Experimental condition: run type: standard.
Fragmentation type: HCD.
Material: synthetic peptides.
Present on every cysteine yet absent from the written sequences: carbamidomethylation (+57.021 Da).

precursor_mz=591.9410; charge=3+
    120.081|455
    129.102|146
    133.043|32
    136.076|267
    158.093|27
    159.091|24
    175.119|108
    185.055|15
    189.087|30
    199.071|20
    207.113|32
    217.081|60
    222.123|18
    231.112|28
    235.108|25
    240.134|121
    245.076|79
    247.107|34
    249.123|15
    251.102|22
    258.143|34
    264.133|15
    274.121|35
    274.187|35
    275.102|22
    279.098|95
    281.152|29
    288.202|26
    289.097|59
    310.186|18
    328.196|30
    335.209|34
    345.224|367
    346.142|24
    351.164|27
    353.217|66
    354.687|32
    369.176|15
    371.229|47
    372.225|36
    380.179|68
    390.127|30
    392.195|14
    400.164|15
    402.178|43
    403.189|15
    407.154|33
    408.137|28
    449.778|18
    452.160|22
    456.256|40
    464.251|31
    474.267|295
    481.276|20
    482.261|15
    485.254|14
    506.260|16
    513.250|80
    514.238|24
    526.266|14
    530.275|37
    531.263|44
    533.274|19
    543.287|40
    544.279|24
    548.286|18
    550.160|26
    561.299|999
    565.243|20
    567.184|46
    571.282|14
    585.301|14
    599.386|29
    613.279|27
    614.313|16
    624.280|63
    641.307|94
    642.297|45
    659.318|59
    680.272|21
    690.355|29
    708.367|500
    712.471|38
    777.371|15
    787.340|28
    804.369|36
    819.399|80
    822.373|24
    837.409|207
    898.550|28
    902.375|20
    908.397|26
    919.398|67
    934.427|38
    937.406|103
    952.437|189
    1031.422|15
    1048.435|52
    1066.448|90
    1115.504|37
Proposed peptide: EKLCQYDEFSEGLR
Confidence: very high
Modifications: only the fixed ones | Elemental formula: C76H116N20O27S | Calculated mass: 1772.8039 Da | Mass error: -1.6 ppm | Cleavages seen: 12 of 13
Annotation:
ion	m/z
y1	175.12
y2	288.20
y3	345.22
y4	474.27
y5	561.30
y5²⁺	281.15
y6	708.37
y6²⁺	354.69
y7	837.41
y8	952.44
y9	1115.50
b2	258.14
b3	371.23
b4	531.26
b5	659.32
b6	822.37
b7	937.41
b8	1066.45
y1-NH3	158.09
y3-NH3	328.20
y4-H2O	456.26
y5-H2O	543.29
y6-H2O	690.36
y7-H2O	819.40
y8-H2O	934.43
y10-H2O²⁺	613.28
b2-H2O	240.13
b3-H2O	353.22
b4-H2O	513.25
b4-NH3	514.24
b5-H2O	641.31
b5-NH3	642.30
b6-H2O	804.37
b7-H2O	919.40
b8-H2O	1048.44
internal-SE-CO	189.09
internal-SE-H2O	199.07
internal-FS-CO	207.11
internal-SE	217.08
internal-FS	235.11
internal-DE	245.08
internal-YD-CO	251.10
internal-LC	274.12
internal-YD	279.10
internal-CQ	289.10
internal-YDE-H2O	390.13
internal-LCQ	402.18
internal-QYD	407.15
internal-YDE	408.14
internal-CQY	452.16
internal-KLCQ	530.28
internal-LCQY	565.24
internal-CQYD	567.18
Imm-F	120.08
Imm-C(cam)	133.04
Imm-Y	136.08